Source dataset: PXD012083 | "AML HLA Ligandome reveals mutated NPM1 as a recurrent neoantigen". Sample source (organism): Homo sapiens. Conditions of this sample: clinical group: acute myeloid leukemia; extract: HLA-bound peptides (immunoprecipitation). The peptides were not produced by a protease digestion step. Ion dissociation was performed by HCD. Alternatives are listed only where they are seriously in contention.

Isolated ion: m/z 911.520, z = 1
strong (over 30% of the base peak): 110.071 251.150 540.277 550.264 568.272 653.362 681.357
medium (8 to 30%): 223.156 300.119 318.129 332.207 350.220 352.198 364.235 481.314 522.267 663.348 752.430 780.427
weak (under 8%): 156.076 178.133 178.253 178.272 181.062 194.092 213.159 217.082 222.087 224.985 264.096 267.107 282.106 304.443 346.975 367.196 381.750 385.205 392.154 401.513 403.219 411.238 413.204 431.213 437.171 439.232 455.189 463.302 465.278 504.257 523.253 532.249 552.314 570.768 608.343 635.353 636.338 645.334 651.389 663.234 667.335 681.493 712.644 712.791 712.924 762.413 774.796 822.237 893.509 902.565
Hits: {"ESTLHLVL": 0.98}
PTMs: none
Calculated mass: 910.5124 Da
Matched intensity: 78%
Cleavages seen: 6 of 7
Observed mass: 910.513 Da
Fragment assignments:
481.314,y4
217.082,b2
318.129,b3
431.213,b4
568.272,b5
681.357,b6
780.427,b7
213.159,y2-18
463.302,y4-18
413.204,b4-18
550.264,b5-18
663.348,b6-18
762.413,b7-18
403.219,a4
540.277,a5
653.362,a6
752.430,a7
893.509,precursor-18
223.156,internal LH-28
251.150,internal LH
350.220,internal HLV
352.198,internal TLH
364.235,internal LHL
439.232,internal STLH
110.071,H immonium